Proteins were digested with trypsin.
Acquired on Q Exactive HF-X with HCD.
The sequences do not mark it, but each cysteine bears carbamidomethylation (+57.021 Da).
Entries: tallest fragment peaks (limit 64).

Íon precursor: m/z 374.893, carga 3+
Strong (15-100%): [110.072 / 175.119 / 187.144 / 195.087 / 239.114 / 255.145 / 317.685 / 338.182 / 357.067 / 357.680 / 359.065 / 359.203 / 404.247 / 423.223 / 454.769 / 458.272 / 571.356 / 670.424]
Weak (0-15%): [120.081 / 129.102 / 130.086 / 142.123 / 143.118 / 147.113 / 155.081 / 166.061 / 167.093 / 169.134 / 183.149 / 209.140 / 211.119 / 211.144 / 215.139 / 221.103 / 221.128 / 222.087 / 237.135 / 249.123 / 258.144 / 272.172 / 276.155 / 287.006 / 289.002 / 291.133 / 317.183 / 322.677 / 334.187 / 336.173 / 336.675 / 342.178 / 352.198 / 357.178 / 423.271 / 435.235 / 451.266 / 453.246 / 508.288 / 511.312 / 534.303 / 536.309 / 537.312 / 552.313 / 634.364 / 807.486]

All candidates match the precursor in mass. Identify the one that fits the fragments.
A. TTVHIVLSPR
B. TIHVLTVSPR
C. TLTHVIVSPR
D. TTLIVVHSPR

C
Per candidate, the matched b and y ions number 6 for A, 9 for B, 13 for C and 6 for D.

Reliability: confident, 99%
Annotated peaks: 110.072: immonium H; 175.119: y1; 187.144: a2; 209.140: int(HV-28); 211.119: int(TH-28); 215.139: b2; 221.103: int(TH-18); 221.128: y4-17(2+); 237.135: int(HV); 239.114: int(TH); 255.145: y2-17; 272.172: y2; 334.187: int(LTH-18); 338.182: int(THV); 342.178: y3-17; 352.198: int(LTH); 359.203: y3; 404.247: y7(2+); 435.235: b4-18; 451.266: int(LTHV); 453.246: b4; 454.769: y8(2+); 458.272: y4; 511.312: y9(2+); 534.303: b5-18; 552.313: b5; 571.356: y5; 670.424: y6; 807.486: y7